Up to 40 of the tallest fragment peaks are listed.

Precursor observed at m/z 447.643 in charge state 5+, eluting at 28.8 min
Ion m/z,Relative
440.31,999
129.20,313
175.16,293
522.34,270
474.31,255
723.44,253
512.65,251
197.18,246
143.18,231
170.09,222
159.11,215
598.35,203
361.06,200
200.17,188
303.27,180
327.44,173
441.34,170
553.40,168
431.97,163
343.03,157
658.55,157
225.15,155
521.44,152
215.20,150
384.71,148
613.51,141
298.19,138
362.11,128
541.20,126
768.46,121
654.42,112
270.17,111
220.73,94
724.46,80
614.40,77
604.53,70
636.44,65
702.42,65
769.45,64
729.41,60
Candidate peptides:
1. WKELEMHSLALQNTLHKR [0.99]
Modifications: none
Formula: C99H160N30O27S
Theoretical neutral mass: 2233.1790 Da
Explained intensity: 47%
Bonds covered: 9 of 17
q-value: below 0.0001
Source protein: Microtubule cross-linking factor 1 (Mtcl1, Q3UHU5)
Peaks accounted for:
159.11 → imm W
175.16 → y1
220.73 → y3²⁺
298.19 → b2-NH3
303.27 → y2
361.06 → y9³⁺
384.71 → y6²⁺
440.31 → y3
441.34 → y3 iso1
521.44 → b8²⁺
541.20 → y9²⁺
553.40 → y4
604.53 → b10-H2O²⁺
613.51 → b10²⁺
636.44 → y5-H2O
654.42 → y5
768.46 → y6
769.45 → y6 iso1

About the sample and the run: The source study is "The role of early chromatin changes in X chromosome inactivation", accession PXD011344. Biological source: Mus musculus. The proteins had been digested by trypsin. For these measurements the instrument was Orbitrap Fusion and fragmentation was done by HCD. MS2 resolution: low (0.5 m/z tolerance).